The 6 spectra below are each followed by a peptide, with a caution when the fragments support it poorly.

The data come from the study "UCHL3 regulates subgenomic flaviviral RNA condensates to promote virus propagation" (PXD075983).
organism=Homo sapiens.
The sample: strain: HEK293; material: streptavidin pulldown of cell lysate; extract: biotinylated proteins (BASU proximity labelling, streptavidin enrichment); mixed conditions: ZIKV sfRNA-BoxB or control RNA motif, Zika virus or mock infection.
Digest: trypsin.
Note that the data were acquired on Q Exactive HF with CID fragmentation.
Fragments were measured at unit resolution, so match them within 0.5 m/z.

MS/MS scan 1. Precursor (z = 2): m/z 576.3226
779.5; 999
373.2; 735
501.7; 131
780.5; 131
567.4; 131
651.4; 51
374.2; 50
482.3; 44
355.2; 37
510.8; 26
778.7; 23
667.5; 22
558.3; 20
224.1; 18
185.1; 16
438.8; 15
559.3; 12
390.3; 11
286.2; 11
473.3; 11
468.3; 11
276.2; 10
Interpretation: (+304.21)-AGFAQPSGL
Estimated probability: 0.90
Chemical formula: C46[13C]7H83N11[15N]2O15
Precursor error: -0.1 ppm
Matched intensity: 85%
Ion assignments:
  276.2 y(3)
  373.2 y(4)
  651.4 b(4)
  779.5 b(5)
  355.2 y(4)-H2O
  567.4 prec-H2O 2+
  374.2 y(4) iso1
  780.5 b(5) iso1

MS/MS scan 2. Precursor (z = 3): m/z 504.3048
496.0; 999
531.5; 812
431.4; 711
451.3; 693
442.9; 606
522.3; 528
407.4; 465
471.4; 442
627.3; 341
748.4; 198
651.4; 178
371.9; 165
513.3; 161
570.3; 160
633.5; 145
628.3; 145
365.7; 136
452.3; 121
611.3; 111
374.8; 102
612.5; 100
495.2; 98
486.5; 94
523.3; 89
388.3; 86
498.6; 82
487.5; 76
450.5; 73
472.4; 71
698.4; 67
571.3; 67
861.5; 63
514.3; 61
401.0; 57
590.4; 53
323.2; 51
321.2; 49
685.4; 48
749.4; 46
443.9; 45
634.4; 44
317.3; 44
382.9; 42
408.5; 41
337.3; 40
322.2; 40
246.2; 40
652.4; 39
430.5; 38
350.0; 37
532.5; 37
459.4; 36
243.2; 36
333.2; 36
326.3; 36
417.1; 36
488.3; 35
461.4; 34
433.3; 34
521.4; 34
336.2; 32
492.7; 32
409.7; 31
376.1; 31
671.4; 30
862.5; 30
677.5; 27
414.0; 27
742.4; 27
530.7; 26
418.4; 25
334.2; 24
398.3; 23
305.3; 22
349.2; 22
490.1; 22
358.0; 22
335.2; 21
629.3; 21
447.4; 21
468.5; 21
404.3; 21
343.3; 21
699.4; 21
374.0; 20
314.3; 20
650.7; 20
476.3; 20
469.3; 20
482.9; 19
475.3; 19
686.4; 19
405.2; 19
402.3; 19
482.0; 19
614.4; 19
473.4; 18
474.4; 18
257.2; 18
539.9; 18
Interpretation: (+304.21)-VPLAGAAGGPGIGR(+14.02)
Estimated probability: 0.85
Chemical formula: C61[13C]7H116N18[15N]2O18
Precursor error: -1.7 ppm
Matched intensity: 31%
Ion assignments:
  246.2 y(2)
  513.3 y(5)
  570.3 y(6)
  627.3 y(7)
  698.4 y(8)
  404.3 b(1)
  685.4 b(4)
  742.4 b(5)
  371.9 b(5) 2+
  407.4 b(6) 2+
  442.9 b(7) 2+
  471.4 b(8) 2+
  633.5 b(12) 2+
  495.2 y(5)-H2O
  498.6 prec-H2O 3+
  514.3 y(5) iso1
  571.3 y(6) iso1
  628.3 y(7) iso1
  686.4 b(4) iso1
  699.4 y(8) iso1

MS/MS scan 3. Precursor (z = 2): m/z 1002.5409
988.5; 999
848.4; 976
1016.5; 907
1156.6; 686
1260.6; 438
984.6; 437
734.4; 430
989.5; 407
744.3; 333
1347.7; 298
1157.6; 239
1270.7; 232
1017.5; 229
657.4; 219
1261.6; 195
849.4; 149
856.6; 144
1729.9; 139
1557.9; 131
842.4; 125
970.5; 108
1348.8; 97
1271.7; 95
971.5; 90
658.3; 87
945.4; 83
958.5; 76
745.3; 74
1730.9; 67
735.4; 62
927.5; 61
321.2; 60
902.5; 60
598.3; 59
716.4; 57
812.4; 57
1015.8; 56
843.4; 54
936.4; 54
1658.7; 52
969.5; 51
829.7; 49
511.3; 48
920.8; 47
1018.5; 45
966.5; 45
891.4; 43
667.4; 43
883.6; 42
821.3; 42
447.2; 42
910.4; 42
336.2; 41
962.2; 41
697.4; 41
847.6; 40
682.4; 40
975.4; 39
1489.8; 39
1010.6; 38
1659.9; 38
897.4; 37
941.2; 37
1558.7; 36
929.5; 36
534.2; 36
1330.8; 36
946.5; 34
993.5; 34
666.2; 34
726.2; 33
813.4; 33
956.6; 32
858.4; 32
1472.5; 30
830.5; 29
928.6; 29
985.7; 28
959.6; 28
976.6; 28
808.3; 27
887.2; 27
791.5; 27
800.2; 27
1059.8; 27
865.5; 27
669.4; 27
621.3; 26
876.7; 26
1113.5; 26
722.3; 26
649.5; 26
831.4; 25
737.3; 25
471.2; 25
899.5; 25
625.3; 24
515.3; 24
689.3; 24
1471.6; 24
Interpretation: (+304.21)-TQSLNPAPFSPLTAQQ
Estimated probability: 0.99
Chemical formula: C83[13C]7H143N21[15N]2O28
Precursor error: +1.2 ppm
Matched intensity: 73%
Ion assignments:
  447.2 y(4)
  657.4 y(6)
  744.3 y(7)
  891.4 y(8)
  988.5 y(9)
  1156.6 y(11)
  1270.7 y(12)
  534.2 b(2)
  621.3 b(3)
  734.4 b(4)
  848.4 b(5)
  945.4 b(6)
  1016.5 b(7)
  1113.5 b(8)
  1260.6 b(9)
  1347.7 b(10)
  1557.9 b(12)
  1729.9 b(14)
  970.5 y(9)-H2O
  716.4 b(4)-H2O
  927.5 b(6)-H2O
  993.5 prec-H2O 2+
  658.3 y(6) iso1
  735.4 b(4) iso1
  745.3 y(7) iso1
  849.4 b(5) iso1
  928.6 b(6)-H2O iso1
  946.5 b(6) iso1
  989.5 y(9) iso1
  1017.5 b(7) iso1
  1157.6 y(11) iso1
  1261.6 b(9) iso1
  1271.7 y(12) iso1
  1348.8 b(10) iso1
  1558.7 b(12) iso1
  1730.9 b(14) iso1

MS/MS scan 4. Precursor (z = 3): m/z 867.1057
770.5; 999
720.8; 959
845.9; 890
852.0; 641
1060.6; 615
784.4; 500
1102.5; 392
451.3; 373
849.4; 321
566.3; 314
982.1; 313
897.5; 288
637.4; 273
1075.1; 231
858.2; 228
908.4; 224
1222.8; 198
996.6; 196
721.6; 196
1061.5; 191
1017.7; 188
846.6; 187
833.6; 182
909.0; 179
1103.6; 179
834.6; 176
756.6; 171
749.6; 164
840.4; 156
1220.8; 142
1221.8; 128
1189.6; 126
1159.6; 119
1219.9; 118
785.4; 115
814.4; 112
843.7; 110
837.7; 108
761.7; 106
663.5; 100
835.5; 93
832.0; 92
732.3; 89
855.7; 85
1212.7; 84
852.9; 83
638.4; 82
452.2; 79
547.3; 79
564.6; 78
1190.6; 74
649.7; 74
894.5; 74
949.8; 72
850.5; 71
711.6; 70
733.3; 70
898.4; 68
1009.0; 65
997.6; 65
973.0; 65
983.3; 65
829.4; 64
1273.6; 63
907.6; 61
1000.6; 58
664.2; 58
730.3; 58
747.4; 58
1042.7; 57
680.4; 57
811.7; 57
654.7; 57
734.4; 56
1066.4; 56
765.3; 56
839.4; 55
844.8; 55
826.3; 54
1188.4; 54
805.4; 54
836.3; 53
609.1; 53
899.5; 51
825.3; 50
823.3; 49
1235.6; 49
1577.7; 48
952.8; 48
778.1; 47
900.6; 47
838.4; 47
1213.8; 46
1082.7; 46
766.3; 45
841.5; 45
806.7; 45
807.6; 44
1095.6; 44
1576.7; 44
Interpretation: (+304.21)-LEYNYN(+0.98)SHNVYIM(+15.99)ADK(+304.21)
Estimated probability: 0.45
Could also be: (+304.21)-LEYN(+0.98)YNSHNVYIM(+15.99)ADK(+304.21) 0.45
Ion assignments for the first candidate:
  451.3 y(1)
  566.3 y(2)
  637.4 y(3)
  784.4 y(4)
  897.5 y(5)
  1060.6 y(6)
  1159.6 y(7)
  1273.6 y(8)
  749.6 y(10) 2+
  547.3 b(2)
  1102.5 b(6)
  1189.6 b(7)
  720.8 b(9) 2+
  770.5 b(10) 2+
  852.0 b(11) 2+
  908.4 b(12) 2+
  982.1 b(13) 2+
  1017.7 b(14) 2+
  1075.1 b(15) 2+
  452.2 y(1) iso1
  638.4 y(3) iso1
  785.4 y(4) iso1
  898.4 y(5) iso1
  1061.5 y(6) iso1
  1103.6 b(6) iso1
  1190.6 b(7) iso1

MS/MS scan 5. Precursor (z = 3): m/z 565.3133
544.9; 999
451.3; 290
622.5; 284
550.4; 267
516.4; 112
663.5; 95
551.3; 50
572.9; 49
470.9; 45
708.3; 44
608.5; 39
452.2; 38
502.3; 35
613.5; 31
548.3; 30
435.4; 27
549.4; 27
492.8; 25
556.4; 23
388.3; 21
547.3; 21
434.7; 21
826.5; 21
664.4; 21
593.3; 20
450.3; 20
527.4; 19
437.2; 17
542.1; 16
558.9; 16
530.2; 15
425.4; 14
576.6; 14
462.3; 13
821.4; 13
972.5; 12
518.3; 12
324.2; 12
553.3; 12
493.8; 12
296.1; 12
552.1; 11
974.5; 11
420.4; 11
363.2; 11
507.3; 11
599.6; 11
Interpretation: C(+57.02)K(+304.21)DC(+57.02)YLVK(+304.21)
Estimated probability: 0.99
Chemical formula: C62[13C]14H126N14[15N]4O20S2
Precursor error: -0.4 ppm
Matched intensity: 44%
Ion assignments:
  451.3 y(1)
  550.4 y(2)
  663.5 y(3)
  826.5 y(4)
  593.3 b(2)
  708.3 b(3)
  434.7 b(4) 2+
  516.4 b(5) 2+
  572.9 b(6) 2+
  622.5 b(7) 2+
  613.5 b(7)-H2O 2+
  452.2 y(1) iso1
  664.4 y(3) iso1

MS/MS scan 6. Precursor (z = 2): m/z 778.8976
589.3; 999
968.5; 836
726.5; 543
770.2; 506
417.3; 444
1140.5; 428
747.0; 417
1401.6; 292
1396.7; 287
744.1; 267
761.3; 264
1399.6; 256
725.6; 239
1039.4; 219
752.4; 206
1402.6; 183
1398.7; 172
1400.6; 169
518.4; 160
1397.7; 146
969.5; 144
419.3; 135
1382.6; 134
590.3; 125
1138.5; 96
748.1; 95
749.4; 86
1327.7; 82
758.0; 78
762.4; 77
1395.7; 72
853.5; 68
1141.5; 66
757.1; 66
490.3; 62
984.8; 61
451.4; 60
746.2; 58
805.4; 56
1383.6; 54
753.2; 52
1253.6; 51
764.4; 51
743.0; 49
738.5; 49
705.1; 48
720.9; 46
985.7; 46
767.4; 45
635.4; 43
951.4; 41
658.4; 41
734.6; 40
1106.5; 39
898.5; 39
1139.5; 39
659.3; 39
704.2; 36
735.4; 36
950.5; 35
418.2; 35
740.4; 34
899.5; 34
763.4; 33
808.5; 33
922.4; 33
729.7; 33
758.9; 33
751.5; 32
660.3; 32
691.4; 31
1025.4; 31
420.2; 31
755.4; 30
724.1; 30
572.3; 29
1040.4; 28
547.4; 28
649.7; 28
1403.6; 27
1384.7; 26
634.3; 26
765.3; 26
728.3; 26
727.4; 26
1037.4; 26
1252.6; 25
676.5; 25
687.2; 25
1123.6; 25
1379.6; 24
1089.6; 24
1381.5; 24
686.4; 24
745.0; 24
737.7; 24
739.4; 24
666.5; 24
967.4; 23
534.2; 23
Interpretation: (+304.21)-NVAYTDGDLER
Estimated probability: 0.99
Chemical formula: C60[13C]7H106N16[15N]2O24
Precursor error: +0.2 ppm
Matched intensity: 48%
Ion assignments:
  417.3 y(3)
  589.3 y(5)
  704.2 y(6)
  805.4 y(7)
  968.5 y(8)
  1039.4 y(9)
  1138.5 y(10)
  419.3 b(1)
  518.4 b(2)
  752.4 b(4)
  853.5 b(5)
  1025.4 b(7)
  1140.5 b(8)
  1253.6 b(9)
  1382.6 b(10)
  686.4 y(6)-H2O
  687.2 y(6)-NH3
  1123.6 b(8)-NH3
  490.3 a(2)
  770.2 prec-H2O 2+
  418.2 y(3) iso1
  420.2 b(1) iso1
  590.3 y(5) iso1
  753.2 b(4) iso1
  969.5 y(8) iso1
  1040.4 y(9) iso1
  1139.5 y(10) iso1
  1141.5 b(8) iso1
  1383.6 b(10) iso1